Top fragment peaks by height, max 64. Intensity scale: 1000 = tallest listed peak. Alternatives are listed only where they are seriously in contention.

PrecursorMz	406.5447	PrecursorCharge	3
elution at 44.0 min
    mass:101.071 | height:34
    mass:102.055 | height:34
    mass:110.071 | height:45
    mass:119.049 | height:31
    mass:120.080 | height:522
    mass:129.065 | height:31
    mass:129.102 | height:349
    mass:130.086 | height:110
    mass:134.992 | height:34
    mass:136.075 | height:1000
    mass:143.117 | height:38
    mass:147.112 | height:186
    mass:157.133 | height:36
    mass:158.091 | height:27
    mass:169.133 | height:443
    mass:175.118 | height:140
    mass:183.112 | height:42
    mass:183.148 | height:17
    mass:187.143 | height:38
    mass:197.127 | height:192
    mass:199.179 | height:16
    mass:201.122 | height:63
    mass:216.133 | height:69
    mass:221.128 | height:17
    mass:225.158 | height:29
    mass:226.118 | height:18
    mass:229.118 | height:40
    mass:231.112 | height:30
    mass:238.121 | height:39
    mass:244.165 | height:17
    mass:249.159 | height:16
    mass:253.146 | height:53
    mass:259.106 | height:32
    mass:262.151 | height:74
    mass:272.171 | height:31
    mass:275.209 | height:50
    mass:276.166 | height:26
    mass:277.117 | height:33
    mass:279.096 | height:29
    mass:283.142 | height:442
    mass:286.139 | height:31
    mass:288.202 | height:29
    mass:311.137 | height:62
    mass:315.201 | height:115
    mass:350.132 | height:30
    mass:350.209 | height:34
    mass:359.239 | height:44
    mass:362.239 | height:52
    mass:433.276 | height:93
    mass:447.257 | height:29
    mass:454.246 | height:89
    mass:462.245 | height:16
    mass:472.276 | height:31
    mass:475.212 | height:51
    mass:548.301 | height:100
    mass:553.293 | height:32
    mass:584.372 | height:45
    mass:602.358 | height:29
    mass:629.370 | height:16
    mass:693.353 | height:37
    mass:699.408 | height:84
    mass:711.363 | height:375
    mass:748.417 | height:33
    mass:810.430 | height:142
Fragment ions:
imm. F: 120.080
y1-H2O: 129.102
y1-NH3: 130.086
imm. Y: 136.075
y1: 147.112
internal PV-CO: 169.133
internal PV: 197.127
internal SK: 216.133
y2: 275.209
internal YD: 279.096
a2: 283.142
b2: 311.137
internal YDA: 350.132
y3: 362.239
y4: 433.276
y8^2: 454.246
y5: 548.301
y6-H2O: 693.353
y6: 711.363
y7: 810.430
Top hit: YFPVYDASKK
Probability correct: 0.99
Chemical formula: C59H84N12O16
Taxon: Vibrio cholerae
Precursor neutral mass: 1216.612 Da
Stretches of unproven order: Y1-F2

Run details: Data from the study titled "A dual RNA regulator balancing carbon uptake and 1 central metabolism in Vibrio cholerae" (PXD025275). Biological source: Vibrio cholerae O1 biovar El Tor str. N16961. Conditions of this sample: material: cell lysate immunoprecipitate; genotype: wild type with SPA-tagged vcdP over-expression plasmid; treatment: anti-FLAG pull-down; medium: LB; time: mid-log phase. The sample was digested using trypsin. The fragmentation method was HCD, and the measurements were made on Q Exactive Plus.